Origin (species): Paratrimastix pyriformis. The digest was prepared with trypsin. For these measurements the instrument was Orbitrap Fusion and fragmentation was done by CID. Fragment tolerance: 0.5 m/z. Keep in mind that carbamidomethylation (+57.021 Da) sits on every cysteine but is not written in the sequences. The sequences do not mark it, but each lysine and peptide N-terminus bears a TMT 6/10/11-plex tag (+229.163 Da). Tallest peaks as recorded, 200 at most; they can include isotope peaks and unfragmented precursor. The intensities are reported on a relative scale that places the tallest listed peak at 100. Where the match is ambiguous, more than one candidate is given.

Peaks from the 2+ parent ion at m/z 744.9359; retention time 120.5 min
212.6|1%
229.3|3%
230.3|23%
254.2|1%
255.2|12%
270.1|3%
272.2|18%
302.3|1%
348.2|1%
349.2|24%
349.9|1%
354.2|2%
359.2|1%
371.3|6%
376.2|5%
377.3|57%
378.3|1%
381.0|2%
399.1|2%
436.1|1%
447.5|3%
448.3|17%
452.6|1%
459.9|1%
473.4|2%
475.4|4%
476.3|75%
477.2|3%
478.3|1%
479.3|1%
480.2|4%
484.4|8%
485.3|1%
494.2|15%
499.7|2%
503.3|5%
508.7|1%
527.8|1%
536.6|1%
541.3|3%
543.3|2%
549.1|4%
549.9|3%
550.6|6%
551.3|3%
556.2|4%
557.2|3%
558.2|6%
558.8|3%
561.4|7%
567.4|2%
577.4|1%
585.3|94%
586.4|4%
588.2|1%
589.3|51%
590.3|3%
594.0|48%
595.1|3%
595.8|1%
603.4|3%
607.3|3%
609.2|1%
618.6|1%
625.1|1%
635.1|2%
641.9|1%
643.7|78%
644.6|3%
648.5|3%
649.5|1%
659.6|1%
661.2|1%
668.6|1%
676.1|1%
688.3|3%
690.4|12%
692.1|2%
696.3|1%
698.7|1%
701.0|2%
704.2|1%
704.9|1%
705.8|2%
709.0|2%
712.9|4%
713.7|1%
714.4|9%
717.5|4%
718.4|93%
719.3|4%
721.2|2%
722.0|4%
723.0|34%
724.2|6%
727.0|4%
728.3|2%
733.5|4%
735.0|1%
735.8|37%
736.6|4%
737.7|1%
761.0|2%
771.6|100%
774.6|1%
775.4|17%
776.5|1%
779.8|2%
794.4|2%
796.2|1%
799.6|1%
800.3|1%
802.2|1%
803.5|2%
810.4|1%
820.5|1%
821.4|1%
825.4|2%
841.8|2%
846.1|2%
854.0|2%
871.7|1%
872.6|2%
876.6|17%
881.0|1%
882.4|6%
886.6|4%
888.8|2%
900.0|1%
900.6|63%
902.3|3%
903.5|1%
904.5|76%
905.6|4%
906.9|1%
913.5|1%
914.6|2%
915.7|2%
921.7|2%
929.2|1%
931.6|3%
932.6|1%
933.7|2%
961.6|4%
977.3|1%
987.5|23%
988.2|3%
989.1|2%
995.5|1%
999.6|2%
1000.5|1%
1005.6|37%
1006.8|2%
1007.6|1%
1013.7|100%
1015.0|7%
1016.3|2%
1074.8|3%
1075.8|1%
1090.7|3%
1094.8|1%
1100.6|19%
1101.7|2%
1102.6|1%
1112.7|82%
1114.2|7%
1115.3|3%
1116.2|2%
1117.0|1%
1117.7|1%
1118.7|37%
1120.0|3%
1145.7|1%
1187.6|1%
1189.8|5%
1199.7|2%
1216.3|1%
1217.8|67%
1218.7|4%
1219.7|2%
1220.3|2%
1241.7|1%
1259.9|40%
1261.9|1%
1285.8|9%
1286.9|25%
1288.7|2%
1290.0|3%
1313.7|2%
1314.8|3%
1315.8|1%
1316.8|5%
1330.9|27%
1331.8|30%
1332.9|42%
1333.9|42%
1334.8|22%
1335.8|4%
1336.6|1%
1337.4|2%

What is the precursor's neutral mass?
It comes to 1487.857 Da, via (m/z − 1.00728) × 2.

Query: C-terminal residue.
That is arginine (R).

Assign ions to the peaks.
255.2 [y2-NH3], 272.2 [y2], 349.2 [a1], 354.2 [y3-NH3], 371.3 [y3], 377.3 [b1], 378.3 [b1 M+1], 448.3 [a2], 476.3 [b2], 477.2 [b2 M+1], 484.4 [y4], 485.3 [y4 M+1], 561.4 [a3], 585.3 [y5], 586.4 [y5 M+1], 589.3 [b3], 590.3 [b3 M+1], 690.4 [a4], 714.4 [y6], 718.4 [b4], 719.3 [b4 M+1], 735.8 [parent-H2O++], 771.6 [y7], 775.4 [b5], 776.5 [b5 M+1], 876.6 [a6], 882.4 [y8-H2O], 886.6 [b6-H2O], 900.6 [y8], 904.5 [b6], 905.6 [b6 M+1], 987.5 [b7-H2O], 1005.6 [b7], 1013.7 [y9], 1100.6 [b8-H2O], 1101.7 [b8-H2O M+1], 1112.7 [y10], 1118.7 [b8], 1217.8 [b9], 1218.7 [b9 M+1], 1314.8 [b10], 1315.8 [b10 M+1]

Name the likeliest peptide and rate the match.
1. FVLEGETLVPR	secure

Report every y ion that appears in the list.
y2, y3, y4, y5, y6, y7, y8, y9 and y10.